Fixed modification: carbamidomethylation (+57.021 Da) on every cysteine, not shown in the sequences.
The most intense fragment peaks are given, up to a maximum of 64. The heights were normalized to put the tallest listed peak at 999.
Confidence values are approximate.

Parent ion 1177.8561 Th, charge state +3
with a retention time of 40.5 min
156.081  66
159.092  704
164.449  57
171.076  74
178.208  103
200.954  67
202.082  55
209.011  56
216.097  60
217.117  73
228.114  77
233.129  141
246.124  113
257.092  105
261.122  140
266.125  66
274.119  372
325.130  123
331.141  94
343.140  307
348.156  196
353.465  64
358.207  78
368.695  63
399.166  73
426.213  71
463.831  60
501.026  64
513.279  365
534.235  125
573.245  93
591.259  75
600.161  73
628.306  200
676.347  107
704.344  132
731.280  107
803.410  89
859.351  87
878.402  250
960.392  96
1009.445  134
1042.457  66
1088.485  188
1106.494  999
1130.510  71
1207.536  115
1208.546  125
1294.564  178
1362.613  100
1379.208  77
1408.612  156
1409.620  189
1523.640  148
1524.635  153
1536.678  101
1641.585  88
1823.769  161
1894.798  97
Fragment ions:
y9 1106.494
imm W 159.092
b2 274.119
y4 513.279
b3-H2O 343.140
y7 878.402
y5 628.306
int. PYS 348.156
y12 isotope 1409.620
y9-H2O 1088.485
y11 1294.564
y16 1823.769
y12 1408.612
y13 isotope 1524.635
y13 1523.640
int. PY-CO 233.129
int. PY 261.122
y8 1009.445
int. PYSWGI 704.344
int. PYSW 534.235
y10 isotope 1208.546
y10 1207.536
a2 246.124
int. PMSYDH 731.280
y17 1894.798
int. SWG 331.141
y3-H2O 358.207
int. PYSWG 591.259
int. HQ 266.125
int. SQ 216.097
int. NS 202.082
ID: WSSTPYSWGIVGTSQAGGWDNSTPMSYDHQTK, probability 90%
Mods: none; Monoisotopic mass: 3530.5473 Da; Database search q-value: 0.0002; Protein: Hypothetical lipoprotein (Fjoh_1211, A5FKM2); Protein's organism: Flavobacterium johnsoniae; Measured neutral mass: 3530.546 Da; Stretches of unproven order: W1-S2, S3-Q15, G17-W19, S26-Y27, H29-K32

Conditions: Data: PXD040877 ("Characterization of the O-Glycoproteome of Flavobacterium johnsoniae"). The sample originates from Flavobacterium johnsoniae UW101. Sample conditions: strain: UW101; extract: SDS-PAGE gel bands, trypsin digest. Cleavage enzyme: trypsin. Instrument = Orbitrap Fusion Lumos.